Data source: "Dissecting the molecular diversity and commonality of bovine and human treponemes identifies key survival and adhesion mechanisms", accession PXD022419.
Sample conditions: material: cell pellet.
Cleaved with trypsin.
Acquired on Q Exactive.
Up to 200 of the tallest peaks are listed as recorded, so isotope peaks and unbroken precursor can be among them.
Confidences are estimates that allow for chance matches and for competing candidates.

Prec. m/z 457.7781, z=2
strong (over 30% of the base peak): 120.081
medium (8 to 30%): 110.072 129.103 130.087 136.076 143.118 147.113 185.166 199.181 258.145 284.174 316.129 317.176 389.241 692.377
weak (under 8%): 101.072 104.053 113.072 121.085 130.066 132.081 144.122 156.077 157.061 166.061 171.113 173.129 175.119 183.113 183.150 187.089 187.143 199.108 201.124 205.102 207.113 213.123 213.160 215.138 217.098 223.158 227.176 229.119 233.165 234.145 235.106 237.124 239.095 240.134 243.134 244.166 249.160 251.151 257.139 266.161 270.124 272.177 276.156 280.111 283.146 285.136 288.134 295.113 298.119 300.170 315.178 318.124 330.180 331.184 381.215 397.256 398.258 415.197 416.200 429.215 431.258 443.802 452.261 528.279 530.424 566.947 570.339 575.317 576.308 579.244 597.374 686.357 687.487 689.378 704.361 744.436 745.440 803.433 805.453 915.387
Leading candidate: GIFSILHK, good
Monoisotopic mass: 913.5385 Da | Mass error: +3.4 ppm | Backbone bonds with an ion: 5 of 7 | Measured neutral mass: 913.542 Da
Fragment assignments: Imm-H at 110.072, Imm-F at 120.081, Imm-F 13C at 121.085, y1-H2O+ at 129.103, y1-NH3+ at 130.087, a2+ at 143.118, a2+ 13C at 144.122, y1+ at 147.113, b2+ at 171.113, internal SI-CO at 173.129, internal SI-H2O at 183.113, internal IL-CO at 199.181, internal SI at 201.124, internal FS-CO at 207.113, internal FS-H2O at 217.098, internal IL at 227.176, internal FS at 235.106, internal LH at 251.151, y2-H2O+ at 266.161, y2+ at 284.174, b3-H2O+ at 300.170, y3+ at 397.256, y3+ 13C at 398.258, y5+ at 597.374, y6+ at 744.436, y6+ 13C at 745.440
Likely co-fragmented peptide: IVEWLEK/2 at m/z 458.76, with b2+ at 213.160, y2+ at 276.156, y3+ at 389.241, b4+ at 528.279, y4+ at 575.317, y5+ at 704.361, y6+ at 803.433